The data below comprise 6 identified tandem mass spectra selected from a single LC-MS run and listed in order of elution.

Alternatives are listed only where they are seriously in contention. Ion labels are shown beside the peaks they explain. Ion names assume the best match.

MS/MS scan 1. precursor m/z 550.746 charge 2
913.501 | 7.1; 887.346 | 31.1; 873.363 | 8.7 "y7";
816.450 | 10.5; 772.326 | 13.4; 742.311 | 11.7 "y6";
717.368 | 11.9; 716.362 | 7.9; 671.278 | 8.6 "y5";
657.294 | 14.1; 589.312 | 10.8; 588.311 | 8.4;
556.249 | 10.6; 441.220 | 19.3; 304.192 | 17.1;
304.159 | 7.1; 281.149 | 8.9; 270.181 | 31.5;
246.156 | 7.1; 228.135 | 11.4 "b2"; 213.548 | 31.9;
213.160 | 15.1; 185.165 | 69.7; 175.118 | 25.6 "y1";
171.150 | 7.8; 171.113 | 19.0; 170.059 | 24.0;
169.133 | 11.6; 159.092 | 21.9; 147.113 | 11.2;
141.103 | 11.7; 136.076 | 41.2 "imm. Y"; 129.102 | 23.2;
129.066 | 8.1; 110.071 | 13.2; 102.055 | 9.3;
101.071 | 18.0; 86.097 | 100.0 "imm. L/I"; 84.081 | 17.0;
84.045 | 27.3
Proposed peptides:
1) LNMAAC(+58.01)TYR [98%]
Elemental formula: C45H73N13O15S2 | Protein match: RIMS-binding protein 2 (RIMBP2, A0A2R8M5L9)

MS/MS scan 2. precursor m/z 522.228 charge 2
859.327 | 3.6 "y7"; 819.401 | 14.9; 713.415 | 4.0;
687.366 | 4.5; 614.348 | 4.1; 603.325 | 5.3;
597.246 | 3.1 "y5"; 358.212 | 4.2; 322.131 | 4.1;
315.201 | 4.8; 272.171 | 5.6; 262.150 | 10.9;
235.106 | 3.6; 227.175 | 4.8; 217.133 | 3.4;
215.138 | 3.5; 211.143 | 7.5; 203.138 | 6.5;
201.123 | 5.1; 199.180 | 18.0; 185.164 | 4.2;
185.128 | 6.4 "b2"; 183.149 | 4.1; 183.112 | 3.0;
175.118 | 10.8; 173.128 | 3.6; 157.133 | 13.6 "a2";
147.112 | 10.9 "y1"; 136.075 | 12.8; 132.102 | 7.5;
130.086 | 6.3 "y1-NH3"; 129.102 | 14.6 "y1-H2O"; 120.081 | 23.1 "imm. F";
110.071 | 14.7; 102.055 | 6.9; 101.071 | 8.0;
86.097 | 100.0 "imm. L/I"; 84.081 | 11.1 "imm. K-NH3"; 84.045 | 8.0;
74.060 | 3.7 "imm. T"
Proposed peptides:
1) LADFGTC(+58.01)MK [90%]
Elemental formula: C44H70N10O15S2

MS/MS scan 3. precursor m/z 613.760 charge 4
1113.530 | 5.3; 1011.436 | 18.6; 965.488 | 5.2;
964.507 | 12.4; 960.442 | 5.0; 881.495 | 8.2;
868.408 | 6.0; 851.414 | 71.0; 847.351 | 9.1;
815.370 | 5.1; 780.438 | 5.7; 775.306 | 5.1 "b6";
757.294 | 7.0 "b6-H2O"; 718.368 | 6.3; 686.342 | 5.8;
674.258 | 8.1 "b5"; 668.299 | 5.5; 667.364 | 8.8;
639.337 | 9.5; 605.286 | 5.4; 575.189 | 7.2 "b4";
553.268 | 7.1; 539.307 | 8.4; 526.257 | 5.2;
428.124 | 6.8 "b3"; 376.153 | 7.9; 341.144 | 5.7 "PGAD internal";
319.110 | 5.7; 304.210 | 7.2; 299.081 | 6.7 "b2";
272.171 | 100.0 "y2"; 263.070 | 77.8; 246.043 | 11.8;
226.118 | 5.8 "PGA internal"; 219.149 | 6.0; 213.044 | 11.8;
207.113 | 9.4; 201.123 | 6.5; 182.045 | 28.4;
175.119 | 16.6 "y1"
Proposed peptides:
1) C(+58.01)HEFVTFSC(+58.01)PGADKGPASDDPR [90%]
Elemental formula: C103H150N28O38S2

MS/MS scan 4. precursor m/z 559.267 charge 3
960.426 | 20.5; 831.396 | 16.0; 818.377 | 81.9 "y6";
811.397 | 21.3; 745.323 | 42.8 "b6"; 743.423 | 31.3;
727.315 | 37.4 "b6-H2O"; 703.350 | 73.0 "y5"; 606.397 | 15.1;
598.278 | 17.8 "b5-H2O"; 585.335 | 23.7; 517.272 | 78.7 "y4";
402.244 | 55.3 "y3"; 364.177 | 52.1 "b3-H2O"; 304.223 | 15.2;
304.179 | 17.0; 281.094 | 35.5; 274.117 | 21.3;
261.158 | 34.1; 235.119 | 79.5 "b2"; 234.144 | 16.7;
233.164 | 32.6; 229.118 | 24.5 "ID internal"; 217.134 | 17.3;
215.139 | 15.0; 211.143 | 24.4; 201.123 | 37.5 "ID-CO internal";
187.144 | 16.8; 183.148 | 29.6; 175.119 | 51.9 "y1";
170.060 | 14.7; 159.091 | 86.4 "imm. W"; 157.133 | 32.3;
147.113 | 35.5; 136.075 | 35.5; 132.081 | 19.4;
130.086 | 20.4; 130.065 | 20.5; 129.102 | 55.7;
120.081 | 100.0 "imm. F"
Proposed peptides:
1) HPFFSEIDWDNIR [99%]
Elemental formula: C78H106N20O22 | Protein match: Serine/threonine-protein kinase MRCK alpha (CDC42BPA, F7G3D2)

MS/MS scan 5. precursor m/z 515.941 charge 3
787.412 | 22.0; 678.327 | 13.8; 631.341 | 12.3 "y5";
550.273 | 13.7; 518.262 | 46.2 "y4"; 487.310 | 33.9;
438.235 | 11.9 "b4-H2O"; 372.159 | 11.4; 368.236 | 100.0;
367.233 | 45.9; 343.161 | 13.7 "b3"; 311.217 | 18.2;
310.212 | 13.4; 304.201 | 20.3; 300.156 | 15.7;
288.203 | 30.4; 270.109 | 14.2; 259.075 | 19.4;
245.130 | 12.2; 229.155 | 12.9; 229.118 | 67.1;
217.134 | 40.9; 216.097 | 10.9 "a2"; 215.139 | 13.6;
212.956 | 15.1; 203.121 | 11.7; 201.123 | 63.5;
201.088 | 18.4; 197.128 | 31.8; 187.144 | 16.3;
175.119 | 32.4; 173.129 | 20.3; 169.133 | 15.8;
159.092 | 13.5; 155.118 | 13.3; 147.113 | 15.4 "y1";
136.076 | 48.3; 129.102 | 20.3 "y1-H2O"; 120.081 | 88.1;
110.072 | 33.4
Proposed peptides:
1) ENVIMSQILPC(+58.01)IK [90%]
Elemental formula: C67H116N16O21S2 | Protein match: Protein phosphatase 2 scaffold subunit Aalpha (PPP2R1A, A0A8I4A5P0)

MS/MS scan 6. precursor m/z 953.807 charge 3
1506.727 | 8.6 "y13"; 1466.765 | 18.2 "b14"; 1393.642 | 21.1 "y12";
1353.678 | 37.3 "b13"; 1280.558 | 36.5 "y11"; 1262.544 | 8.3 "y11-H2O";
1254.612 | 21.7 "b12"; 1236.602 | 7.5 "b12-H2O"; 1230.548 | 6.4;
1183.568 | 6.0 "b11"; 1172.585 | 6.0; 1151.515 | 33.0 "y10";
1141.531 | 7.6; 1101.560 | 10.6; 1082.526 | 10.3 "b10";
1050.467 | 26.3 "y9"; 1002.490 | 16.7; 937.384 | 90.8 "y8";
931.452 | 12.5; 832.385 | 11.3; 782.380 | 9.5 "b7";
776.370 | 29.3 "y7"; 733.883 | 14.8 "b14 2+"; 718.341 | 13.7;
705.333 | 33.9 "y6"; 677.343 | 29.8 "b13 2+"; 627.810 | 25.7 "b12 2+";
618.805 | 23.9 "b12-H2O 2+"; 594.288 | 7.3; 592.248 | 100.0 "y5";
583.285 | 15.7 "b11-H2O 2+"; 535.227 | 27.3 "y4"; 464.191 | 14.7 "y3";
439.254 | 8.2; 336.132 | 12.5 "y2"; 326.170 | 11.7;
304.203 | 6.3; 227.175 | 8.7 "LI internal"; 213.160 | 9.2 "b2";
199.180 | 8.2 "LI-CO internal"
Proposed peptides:
1) IVGC(+58.01)THITAQTAVLIETLC(+58.01)ALGAQC(+58.01)R [99%]
Elemental formula: C120H203N33O41S3

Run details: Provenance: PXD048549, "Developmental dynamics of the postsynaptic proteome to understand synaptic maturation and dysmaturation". Species in the dataset: Callithrix jacchus and Mus musculus. Experimental condition: health: normal; time: adult; extract: postsynaptic density fraction. Protease used: trypsin. Acquired on Q Exactive HF-X with HCD.